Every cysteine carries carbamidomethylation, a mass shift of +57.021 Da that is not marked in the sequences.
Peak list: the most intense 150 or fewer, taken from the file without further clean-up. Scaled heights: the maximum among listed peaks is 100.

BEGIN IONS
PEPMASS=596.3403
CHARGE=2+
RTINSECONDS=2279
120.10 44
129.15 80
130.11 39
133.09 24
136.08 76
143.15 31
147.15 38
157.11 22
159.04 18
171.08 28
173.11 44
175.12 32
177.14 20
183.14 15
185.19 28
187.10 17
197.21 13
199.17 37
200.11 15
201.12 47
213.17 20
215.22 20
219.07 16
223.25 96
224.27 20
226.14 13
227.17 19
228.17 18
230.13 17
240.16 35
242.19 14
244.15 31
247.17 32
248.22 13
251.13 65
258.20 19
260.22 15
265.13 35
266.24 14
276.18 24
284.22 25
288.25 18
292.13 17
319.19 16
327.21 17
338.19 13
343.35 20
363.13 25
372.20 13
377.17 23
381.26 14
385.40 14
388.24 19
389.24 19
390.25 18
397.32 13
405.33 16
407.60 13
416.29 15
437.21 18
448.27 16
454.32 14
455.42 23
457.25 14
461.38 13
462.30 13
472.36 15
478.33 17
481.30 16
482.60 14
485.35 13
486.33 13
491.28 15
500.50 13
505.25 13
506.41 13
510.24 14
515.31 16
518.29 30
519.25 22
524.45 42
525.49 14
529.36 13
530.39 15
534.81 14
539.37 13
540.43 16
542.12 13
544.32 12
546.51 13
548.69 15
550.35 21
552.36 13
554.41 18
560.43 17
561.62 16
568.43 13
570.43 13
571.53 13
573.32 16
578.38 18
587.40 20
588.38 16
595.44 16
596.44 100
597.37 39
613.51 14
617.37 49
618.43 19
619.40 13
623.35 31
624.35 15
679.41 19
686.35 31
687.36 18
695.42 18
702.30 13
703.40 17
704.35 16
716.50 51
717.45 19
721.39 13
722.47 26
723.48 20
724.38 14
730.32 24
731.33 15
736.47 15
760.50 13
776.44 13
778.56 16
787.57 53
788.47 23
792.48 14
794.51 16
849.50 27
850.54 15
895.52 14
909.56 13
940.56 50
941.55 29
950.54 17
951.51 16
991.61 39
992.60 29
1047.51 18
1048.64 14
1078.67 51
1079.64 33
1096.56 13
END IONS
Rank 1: ISGFAVVQATAK, 0.99
Mods: none
Chemical formula: C54H90N14O16
Calculated monoisotopic mass: 1190.6659 Da
Share of listed intensity explained: 24%
Bonds covered: 10 of 11
Neutral mass: 1190.666 Da
Peak identities:
* 129.15 = y1-18
* 787.57 = y8
* 1078.67 = y11
* 716.50 = y7
* 617.37 = y6
* 201.12 = b2
* 173.11 = a2
* 120.10 = imm F
* 991.61 = y10
* 147.15 = y1
* 240.16 = b3-18
* 1079.64 = y11 M+1
* 518.29 = y5
* 992.60 = y10 M+1
* 788.47 = y8 M+1
* 587.40 = prec-18(2+)
* 258.20 = b3
* 717.45 = y7 M+1
* 618.43 = y6 M+1
* 390.25 = y4
* 230.13 = a3
* 319.19 = y3
* 405.33 = b4
* 448.27 = a5
* 183.14 = b2-18

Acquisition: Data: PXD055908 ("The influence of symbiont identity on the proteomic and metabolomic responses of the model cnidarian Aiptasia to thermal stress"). Taxonomy: Exaiptasia diaphana. Protein digestion was performed with trypsin. The spectra come from Orbitrap Fusion Lumos, and fragmentation was by HCD. Fragment m/z values are accurate only to about 0.5.